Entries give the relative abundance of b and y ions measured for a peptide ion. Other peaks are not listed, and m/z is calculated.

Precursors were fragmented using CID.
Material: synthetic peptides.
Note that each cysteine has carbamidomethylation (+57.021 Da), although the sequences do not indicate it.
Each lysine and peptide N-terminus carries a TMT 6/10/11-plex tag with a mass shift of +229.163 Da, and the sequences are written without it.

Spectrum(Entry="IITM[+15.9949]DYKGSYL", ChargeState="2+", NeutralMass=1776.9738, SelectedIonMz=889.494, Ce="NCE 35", msms=[(343.254, 26, "b1"), (456.338, 22, "b2"), (557.386, 14, "b3"), (611.305, 1, "y8²⁺"), (661.829, 1, "y9²⁺"), (670.388, 25, "b7²⁺"), (698.899, 10, "b8²⁺"), (704.421, 5, "b4"), (742.415, 29, "b9²⁺"), (796.477, 10, "y5"), (819.448, 56, "b5"), (823.947, 58, "b10²⁺"), (959.540, 100, "y6"), (982.512, 3, "b6"), (1074.567, 13, "y7"), (1221.602, 8, "y8"), (1322.650, 19, "y9"), (1435.734, 18, "y10")])

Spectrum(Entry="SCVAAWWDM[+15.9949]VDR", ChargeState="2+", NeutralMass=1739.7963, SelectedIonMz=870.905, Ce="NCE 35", msms=[(317.202, 5, "b1"), (389.214, 1, "y3"), (477.233, 9, "b2"), (536.250, 25, "y4"), (547.740, 4, "y8²⁺"), (576.301, 15, "b3"), (583.258, 1, "y9²⁺"), (632.793, 1, "y10²⁺"), (647.338, 21, "b4"), (651.277, 4, "y5"), (712.808, 1, "y11²⁺"), (718.376, 34, "b5"), (837.356, 15, "y6"), (904.455, 26, "b6"), (1023.435, 10, "y7"), (1090.534, 10, "b7"), (1094.472, 8, "y8"), (1165.510, 9, "y9"), (1205.561, 100, "b8"), (1264.578, 4, "y10"), (1352.596, 2, "b9"), (1424.609, 4, "y11"), (1451.665, 2, "b10"), (1566.692, 17, "b11")])

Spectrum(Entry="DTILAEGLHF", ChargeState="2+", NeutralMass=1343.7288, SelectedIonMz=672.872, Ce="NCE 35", msms=[(301.650, 3, "y5²⁺"), (303.145, 29, "y2"), (337.169, 1, "y6²⁺"), (345.197, 4, "b1"), (416.229, 3, "y3"), (446.245, 3, "b2"), (473.251, 14, "y4"), (559.329, 20, "b3"), (590.332, 81, "b9²⁺"), (602.293, 6, "y5"), (743.450, 14, "b5"), (786.414, 3, "y7"), (872.493, 28, "b6"), (899.499, 2, "y8"), (929.514, 41, "b7"), (1000.546, 3, "y9"), (1042.598, 100, "b8")])

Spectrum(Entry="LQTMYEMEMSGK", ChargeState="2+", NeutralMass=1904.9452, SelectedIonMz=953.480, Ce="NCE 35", msms=[(343.254, 35, "b1"), (376.276, 29, "y1"), (433.297, 30, "y2"), (471.313, 51, "b2"), (520.329, 41, "y3"), (572.361, 54, "b3"), (602.283, 3, "y8²⁺"), (651.370, 82, "y4"), (703.401, 64, "b4"), (718.327, 2, "y10²⁺"), (780.412, 51, "y5"), (782.356, 6, "y11²⁺"), (866.464, 65, "b5"), (911.453, 100, "y6"), (995.507, 94, "b6"), (1040.495, 63, "y7"), (1126.547, 39, "b7"), (1203.559, 97, "y8"), (1255.590, 80, "b8"), (1334.599, 56, "y9"), (1386.630, 31, "b9"), (1435.647, 62, "y10"), (1473.662, 17, "b10"), (1530.684, 9, "b11"), (1563.705, 52, "y11")])

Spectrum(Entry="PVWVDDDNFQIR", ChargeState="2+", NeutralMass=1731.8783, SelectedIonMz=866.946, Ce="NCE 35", msms=[(416.262, 1, "y3"), (426.291, 28, "b2"), (563.330, 6, "y4"), (612.371, 30, "b3"), (677.373, 100, "y5"), (711.439, 28, "b4"), (792.400, 62, "y6"), (826.466, 79, "b5"), (907.427, 68, "y7"), (941.493, 50, "b6"), (1022.454, 30, "y8"), (1056.520, 75, "b7"), (1121.522, 25, "y9"), (1170.563, 12, "b8"), (1307.601, 38, "y10"), (1317.631, 8, "b9"), (1406.670, 5, "y11"), (1445.690, 9, "b10"), (1558.774, 11, "b11")])